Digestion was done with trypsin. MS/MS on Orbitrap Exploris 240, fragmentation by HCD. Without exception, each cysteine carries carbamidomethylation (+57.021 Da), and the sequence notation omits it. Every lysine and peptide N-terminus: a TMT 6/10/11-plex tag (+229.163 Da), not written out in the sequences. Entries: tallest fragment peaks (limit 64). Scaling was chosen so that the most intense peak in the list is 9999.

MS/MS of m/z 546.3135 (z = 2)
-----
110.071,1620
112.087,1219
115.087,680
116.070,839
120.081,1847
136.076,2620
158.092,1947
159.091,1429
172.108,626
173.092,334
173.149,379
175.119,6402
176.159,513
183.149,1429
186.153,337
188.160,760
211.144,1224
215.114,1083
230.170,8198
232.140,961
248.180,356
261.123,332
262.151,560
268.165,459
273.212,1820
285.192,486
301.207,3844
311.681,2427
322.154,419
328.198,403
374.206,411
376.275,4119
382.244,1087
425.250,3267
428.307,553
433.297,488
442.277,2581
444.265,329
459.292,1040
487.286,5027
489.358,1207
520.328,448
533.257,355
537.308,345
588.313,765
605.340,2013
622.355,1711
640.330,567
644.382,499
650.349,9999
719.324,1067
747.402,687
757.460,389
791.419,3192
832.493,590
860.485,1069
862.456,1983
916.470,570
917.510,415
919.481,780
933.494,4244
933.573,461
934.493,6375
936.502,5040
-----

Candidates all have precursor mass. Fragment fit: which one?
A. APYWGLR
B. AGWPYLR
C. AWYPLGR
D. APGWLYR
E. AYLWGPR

Answer: C, AWYPLGR.

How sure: 99%
Fragment ions: 650.349: b3+, 230.170: cleaved tag, 175.119: y1+, 487.286: b2+, 301.207: b1+, 425.250: y4-NH3+, 791.419: y6+, 136.076: immonium Y, 442.277: y4+, 605.340: y5+, 158.092: y1-NH3+, 273.212: a1+, 622.355: a3+, 159.091: immonium W, 183.149: int. PL-CO, 211.144: int. PL, 112.087: immonium R-NH3, 215.114: y2-NH3+, 860.485: b5+, 459.292: a2+, 232.140: y2+, 588.313: y5-NH3+, 747.402: b4+, 832.493: a5+, 268.165: int. PLG, 917.510: b6+, 374.206: int. YPL, 328.198: y3-NH3+, 537.308: precursor-H2O++, 261.123: int. YP